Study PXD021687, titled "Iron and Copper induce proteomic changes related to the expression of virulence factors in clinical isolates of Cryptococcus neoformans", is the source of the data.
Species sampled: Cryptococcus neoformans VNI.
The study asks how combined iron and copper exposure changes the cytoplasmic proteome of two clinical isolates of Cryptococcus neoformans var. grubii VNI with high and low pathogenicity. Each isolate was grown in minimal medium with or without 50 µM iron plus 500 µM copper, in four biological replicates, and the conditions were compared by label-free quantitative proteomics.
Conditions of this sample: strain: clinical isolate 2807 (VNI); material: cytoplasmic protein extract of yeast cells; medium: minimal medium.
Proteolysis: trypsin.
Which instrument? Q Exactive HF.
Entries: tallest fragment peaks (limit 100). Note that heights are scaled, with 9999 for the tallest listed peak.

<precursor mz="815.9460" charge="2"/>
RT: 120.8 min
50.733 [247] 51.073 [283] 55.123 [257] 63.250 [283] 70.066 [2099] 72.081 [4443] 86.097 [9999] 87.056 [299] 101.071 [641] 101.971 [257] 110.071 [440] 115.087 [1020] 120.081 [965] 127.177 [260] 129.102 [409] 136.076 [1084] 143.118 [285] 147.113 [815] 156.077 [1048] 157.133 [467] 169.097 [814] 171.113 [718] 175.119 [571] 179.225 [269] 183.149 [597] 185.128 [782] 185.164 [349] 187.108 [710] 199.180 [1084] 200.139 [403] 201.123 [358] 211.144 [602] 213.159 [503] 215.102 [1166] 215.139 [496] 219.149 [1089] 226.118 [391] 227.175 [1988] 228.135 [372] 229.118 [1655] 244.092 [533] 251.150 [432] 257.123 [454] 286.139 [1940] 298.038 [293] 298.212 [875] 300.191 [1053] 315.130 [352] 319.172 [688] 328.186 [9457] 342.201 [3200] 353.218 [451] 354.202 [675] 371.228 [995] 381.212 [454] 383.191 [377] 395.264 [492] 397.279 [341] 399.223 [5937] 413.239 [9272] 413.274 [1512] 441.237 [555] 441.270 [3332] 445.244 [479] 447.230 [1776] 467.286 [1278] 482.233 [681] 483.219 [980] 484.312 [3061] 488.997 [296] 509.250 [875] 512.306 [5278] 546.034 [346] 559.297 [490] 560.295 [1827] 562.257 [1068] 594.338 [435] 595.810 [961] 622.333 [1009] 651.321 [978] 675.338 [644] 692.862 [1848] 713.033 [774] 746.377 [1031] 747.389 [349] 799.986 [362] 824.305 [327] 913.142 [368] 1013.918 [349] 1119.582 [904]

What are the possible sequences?
VDLLAPYLALDQGSR
Probability correct: 99%

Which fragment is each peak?
70.066 immonium P, 72.081 immonium V, 86.097 immonium L/I, 101.071 immonium Q, 136.076 immonium Y, 157.133 int(LA-CO), 169.097 int(AP), 175.119 y1, 185.128 int(LA), 187.108 a2, 199.180 int(LL-CO), 201.123 int(DL-CO), 215.102 b2, 227.175 int(LL), 229.118 int(DL), 244.092 int(DQ), 298.212 int(LLA), 300.191 a3, 319.172 y3, 328.186 b3, 342.201 int(DLL), 395.264 int(LLAP), 413.239 int(DLLA), 413.274 a4, 441.270 b4, 445.244 int(LAPY), 447.230 y4, 484.312 a5, 512.306 b5, 560.295 y10(2+), 562.257 y5, 595.810 y11(2+), 675.338 y6, 746.377 y7, 1119.582 y10

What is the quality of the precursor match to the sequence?
Theoretical m/z = 815.9436, thus error = +3.0 ppm.

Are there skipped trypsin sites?
No missed sites.

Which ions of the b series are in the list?
b2, b3, b4 and b5.